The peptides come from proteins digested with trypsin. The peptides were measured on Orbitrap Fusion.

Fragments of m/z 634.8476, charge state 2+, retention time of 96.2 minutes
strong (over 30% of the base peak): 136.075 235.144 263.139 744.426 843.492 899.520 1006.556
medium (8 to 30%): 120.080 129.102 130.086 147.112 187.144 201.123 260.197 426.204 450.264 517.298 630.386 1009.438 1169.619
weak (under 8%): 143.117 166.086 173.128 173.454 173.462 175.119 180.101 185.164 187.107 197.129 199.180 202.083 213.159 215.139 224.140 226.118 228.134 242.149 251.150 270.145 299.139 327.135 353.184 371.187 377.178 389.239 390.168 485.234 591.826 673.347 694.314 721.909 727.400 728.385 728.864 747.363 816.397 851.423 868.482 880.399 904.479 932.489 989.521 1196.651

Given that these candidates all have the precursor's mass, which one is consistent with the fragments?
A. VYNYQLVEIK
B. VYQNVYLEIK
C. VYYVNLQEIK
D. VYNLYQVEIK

C, namely VYYVNLQEIK. b and y ions matched to peaks: 7 for A, 6 for B, 11 for C and 7 for D.

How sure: 99%
Identified fragments:
129.102: y1-H2O
130.086: y1-NH3
136.075: immonium Y
147.112: y1
228.134: internal NL
235.144: a2
242.149: internal LQ
260.197: y2
263.139: b2
299.139: internal YY-CO
327.135: internal YY
389.239: y3
426.204: b3
485.234: internal NLQE
517.298: y4
630.386: y5
727.400: y6-NH3
744.426: y6
843.492: y7
989.521: y8-NH3
1006.556: y8
1169.619: y9